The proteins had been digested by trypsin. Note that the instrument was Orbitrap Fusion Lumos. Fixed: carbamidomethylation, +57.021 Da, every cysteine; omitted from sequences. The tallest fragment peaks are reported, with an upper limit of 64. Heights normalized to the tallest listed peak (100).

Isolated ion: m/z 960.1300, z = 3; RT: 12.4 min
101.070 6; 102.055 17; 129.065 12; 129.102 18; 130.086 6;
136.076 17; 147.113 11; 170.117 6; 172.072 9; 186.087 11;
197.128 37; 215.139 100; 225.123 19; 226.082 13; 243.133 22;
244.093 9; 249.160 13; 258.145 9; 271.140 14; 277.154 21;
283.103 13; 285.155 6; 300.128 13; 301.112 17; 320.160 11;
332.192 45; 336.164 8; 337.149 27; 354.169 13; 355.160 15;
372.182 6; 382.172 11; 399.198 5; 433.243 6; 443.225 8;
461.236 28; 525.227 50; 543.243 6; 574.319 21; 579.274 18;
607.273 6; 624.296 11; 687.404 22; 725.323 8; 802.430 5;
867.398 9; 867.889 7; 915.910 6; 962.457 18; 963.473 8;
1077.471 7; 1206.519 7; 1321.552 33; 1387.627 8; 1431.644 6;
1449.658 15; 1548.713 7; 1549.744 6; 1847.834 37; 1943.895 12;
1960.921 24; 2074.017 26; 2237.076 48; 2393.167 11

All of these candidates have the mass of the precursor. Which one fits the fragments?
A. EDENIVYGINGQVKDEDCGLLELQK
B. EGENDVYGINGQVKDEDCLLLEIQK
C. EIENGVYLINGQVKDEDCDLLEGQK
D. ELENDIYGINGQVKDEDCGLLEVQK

C
Count the b and y ions that match: 1 for A, 1 for B, 22 for C and 4 for D.

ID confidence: 99%
Ion assignments: 101.070 is imm. Q | 102.055 is a1 | 129.102 is y1-H2O | 130.086 is y1-NH3 | 136.076 is imm. Y | 147.113 is y1 | 172.072 is NG internal | 186.087 is GQ internal | 215.139 is a2 | 225.123 is b2-H2O | 226.082 is EN-H2O internal | 243.133 is b2 | 244.093 is EN internal | 249.160 is YL-CO internal | 258.145 is y2-NH3 | 271.140 is NGV internal | 277.154 is YL internal | 283.103 is ENG-H2O internal | 285.155 is ING internal | 300.128 is NGQ internal | 301.112 is ENG internal | 320.160 is GVY internal | 332.192 is y3 | 354.169 is b3-H2O | 372.182 is b3 | 399.198 is NGQV internal | 433.243 is GVYL internal | 443.225 is y4-H2O | 461.236 is y4 | 525.227 is b5-H2O | 543.243 is b5 | 574.319 is y5 | 624.296 is b6-H2O | 687.404 is y6 | 725.323 is y12++ | 802.430 is y7 | 867.398 is y15++ | 915.910 is y16-NH3++ | 962.457 is y8 | 1077.471 is y9 | 1206.519 is y10 | 1321.552 is y11 | 1431.644 is y12-H2O | 1449.658 is y12 | 1548.713 is y13 | 1847.834 is y16 | 1943.895 is y17-NH3 | 1960.921 is y17 | 2074.017 is y18 | 2237.076 is y19 | 2393.167 is y21